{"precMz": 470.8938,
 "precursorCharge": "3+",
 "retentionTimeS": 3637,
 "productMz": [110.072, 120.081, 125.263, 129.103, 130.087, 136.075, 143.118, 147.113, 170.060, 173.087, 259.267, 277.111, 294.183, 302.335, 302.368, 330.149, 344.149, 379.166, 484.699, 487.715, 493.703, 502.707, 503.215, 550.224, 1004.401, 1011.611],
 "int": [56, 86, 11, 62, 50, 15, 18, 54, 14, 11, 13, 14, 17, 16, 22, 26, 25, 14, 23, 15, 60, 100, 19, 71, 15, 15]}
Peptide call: (+27.99)-SRYDHTTDIFK
Chance of being right: 0.50
Next best: S(+27.99)RYDHTTDIFK, 0.25
Annotation (best match): [(110.072, "immonium H"), (120.081, "immonium F"), (129.103, "y1-H2O"), (130.087, "y1-NH3"), (136.075, "immonium Y"), (147.113, "y1"), (294.183, "y2"), (344.149, "b5++"), (493.703, "b8-H2O++"), (502.707, "b8++"), (550.224, "b4"), (1004.401, "b8")]

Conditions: This sample is of Saccharomyces cerevisiae origin. Complexome profiling of yeast mitochondria: digitonin-solubilised mitochondrial protein assemblies were separated by blue native gel electrophoresis, the gel lane was cryo-sliced into 0.3 mm slices and each slice was analysed by quantitative LC-MS to build abundance-mass profiles for the mitochondrial proteome. The profiles were used to find assemblies and quality-control factors at the protein import gate. The sample: material: isolated mitochondria; extract: digitonin-solubilised protein complexes, blue native gel slice; fraction: gel slice 113. The proteins had been digested by trypsin. The experiment used Orbitrap Exploris 480 as its mass spectrometer.